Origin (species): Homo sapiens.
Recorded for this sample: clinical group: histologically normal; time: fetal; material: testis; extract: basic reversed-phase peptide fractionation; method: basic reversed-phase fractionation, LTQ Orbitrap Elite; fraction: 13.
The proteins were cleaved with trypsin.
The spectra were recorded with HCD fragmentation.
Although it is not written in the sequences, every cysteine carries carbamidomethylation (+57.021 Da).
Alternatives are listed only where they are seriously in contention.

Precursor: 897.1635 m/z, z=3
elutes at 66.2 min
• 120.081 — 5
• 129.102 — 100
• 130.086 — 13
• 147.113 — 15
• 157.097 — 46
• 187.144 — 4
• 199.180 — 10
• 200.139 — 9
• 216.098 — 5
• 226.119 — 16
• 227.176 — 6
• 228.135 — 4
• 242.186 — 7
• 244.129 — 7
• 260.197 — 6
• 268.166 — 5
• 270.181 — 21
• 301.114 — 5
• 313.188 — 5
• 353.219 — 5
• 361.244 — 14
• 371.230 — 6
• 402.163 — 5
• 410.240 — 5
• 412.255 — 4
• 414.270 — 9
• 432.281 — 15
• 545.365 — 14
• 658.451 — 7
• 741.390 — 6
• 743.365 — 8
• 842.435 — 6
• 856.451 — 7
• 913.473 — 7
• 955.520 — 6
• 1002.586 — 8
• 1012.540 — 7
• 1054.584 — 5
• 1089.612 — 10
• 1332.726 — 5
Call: [Carbamyl]-ILTGGADKNVVVFDKSSEQILATLK [99%]
PTMs: carbamylation on the N-terminus; Error: -0.4 ppm; Share of listed intensity explained: 82%; Bonds covered: 14 of 24; Source protein: Pre-mRNA-processing factor 19 (PRPF19, Q9UMS4); Organism: Homo sapiens; Precursor neutral mass: 2688.469 Da; Stretches of unproven order: G4-N9, V11-F13, D14-K15, S17-Q19
Assigned peaks:
• 120.081 — 5 <imm. F>
• 129.102 — 100 <a1>
• 130.086 — 13 <y1-NH3>
• 147.113 — 15 <y1>
• 157.097 — 46 <b1>
• 187.144 — 4 <none>
• 199.180 — 10 <internal IL-CO>
• 200.139 — 9 <none>
• 216.098 — 5 <internal TGG>
• 226.119 — 16 <none>
• 227.176 — 6 <internal IL>
• 228.135 — 4 <none>
• 242.186 — 7 <a2>
• 244.129 — 7 <internal DK>
• 260.197 — 6 <y2>
• 268.166 — 5 <none>
• 270.181 — 21 <b2>
• 301.114 — 5 <internal GGAD>
• 313.188 — 5 <internal NVV>
• 353.219 — 5 <b3-H2O>
• 361.244 — 14 <y3>
• 371.230 — 6 <b3>
• 402.163 — 5 <none>
• 410.240 — 5 <b4-H2O>
• 412.255 — 4 <internal NVVV>
• 414.270 — 9 <y4-H2O>
• 432.281 — 15 <y4>
• 545.365 — 14 <y5>
• 658.451 — 7 <y6>
• 741.390 — 6 <none>
• 743.365 — 8 <none>
• 842.435 — 6 <none>
• 856.451 — 7 <none>
• 913.473 — 7 <b9>
• 955.520 — 6 <none>
• 1002.586 — 8 <y9>
• 1012.540 — 7 <b10>
• 1054.584 — 5 <none>
• 1089.612 — 10 <y10>
• 1332.726 — 5 <y12>